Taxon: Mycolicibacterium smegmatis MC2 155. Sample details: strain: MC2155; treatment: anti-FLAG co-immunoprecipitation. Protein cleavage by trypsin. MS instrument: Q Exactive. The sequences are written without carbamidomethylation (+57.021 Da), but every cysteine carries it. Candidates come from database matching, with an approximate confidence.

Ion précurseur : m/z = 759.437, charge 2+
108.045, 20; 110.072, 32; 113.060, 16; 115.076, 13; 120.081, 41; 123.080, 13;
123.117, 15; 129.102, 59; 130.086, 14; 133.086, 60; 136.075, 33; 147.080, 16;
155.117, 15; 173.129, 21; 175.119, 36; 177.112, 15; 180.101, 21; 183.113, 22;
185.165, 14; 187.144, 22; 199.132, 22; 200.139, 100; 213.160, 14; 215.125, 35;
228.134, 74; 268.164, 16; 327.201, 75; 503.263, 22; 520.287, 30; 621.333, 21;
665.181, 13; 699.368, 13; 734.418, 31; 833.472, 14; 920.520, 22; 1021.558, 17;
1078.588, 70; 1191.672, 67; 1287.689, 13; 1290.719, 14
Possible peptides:
1. NLVLGTSVLTPTFR | high
Modified residues: none
Molecular formula: C69H116N18O20
Theoretical neutral mass: 1516.8613 Da
Backbone bonds with an ion: 9 of 13
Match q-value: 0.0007
Neutral mass: 1516.859 Da
Stretches of unproven order: N1-L2, S7-V8, P11-F13
Peak assignments:
mz,ion
120.08,immonium F
175.12,y1
185.17,internal LV-28
200.14,a2
213.16,internal LV
228.13,b2
327.20,b3
503.26,y4-17
520.29,y4
621.33,y5
734.42,y6
920.52,y8
1021.56,y9
1078.59,y10
1191.67,y11